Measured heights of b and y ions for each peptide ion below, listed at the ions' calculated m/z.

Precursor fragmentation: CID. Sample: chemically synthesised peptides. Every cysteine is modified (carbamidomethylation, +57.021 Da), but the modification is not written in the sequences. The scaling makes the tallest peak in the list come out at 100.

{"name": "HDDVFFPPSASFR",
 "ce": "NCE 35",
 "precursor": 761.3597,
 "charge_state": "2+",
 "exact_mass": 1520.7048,
 "mz_array": [1055.531, 908.462, 614.257, 467.188, 1269.626, 368.120, 567.289, 1154.599, 664.341, 253.093, 1384.653, 480.257, 692.830, 858.378, 1113.500, 322.187, 409.219, 454.735, 521.735, 528.269, 557.254, 577.803, 600.770, 635.317, 674.304, 1042.463, 381.166, 478.219, 955.431, 1347.600],
 "intensity_array": [100, 84, 66, 40, 29, 24, 23, 23, 19, 16, 15, 6, 6, 6, 5, 3, 3, 3, 3, 3, 3, 3, 3, 3, 3, 3, 2, 2, 2, 2],
 "assignment": ["y9", "y8", "b5", "b4", "y11", "b3", "y5", "y10", "y6", "b2", "y12", "y4", "y12++", "b7", "b10", "y2", "y3", "y8++", "b9++", "y9++", "b10++", "y10++", "b11++", "y11++", "b12++", "b9", "b6++", "b8++", "b8", "b12"]}

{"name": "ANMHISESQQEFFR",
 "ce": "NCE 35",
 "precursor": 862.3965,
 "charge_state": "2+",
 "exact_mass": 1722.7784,
 "mz_array": [1157.522, 1270.606, 567.271, 704.336, 941.448, 454.187, 769.856, 1070.490, 783.345, 469.256, 598.298, 854.416, 726.357, 1255.537, 654.303, 1126.495, 1402.606, 1407.665, 322.187, 635.807, 826.878, 998.436, 1549.674],
 "intensity_array": [100, 32, 30, 27, 25, 19, 13, 13, 9, 8, 7, 7, 6, 6, 5, 5, 5, 4, 3, 3, 3, 3, 3],
 "assignment": ["y9", "y10", "b5", "y11++", "y7", "b4", "y12++", "y8", "b7", "y3", "y4", "y6", "y5", "b11", "b6", "b10", "b12", "y11", "y2", "y10++", "y13++", "b9", "b13"]}

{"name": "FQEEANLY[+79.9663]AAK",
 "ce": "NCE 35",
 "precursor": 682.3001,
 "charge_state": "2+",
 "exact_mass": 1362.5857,
 "mz_array": [1088.466, 830.381, 276.134, 959.423, 759.344, 532.217, 405.177, 534.219, 645.301, 608.766, 832.384, 605.257, 289.187, 1217.487, 1075.413, 1146.450, 544.737, 719.299, 1216.525, 218.150, 480.215],
 "intensity_array": [100, 69, 56, 49, 45, 35, 23, 18, 18, 16, 12, 11, 10, 10, 8, 7, 3, 3, 3, 2, 2],
 "assignment": ["y9", "y7", "b2", "y8", "y6", "y4", "b3", "b4", "y5", "y10++", "b7", "b5", "y3", "b10", "b8", "b9", "y9++", "b6", "y10", "y2", "y8++"]}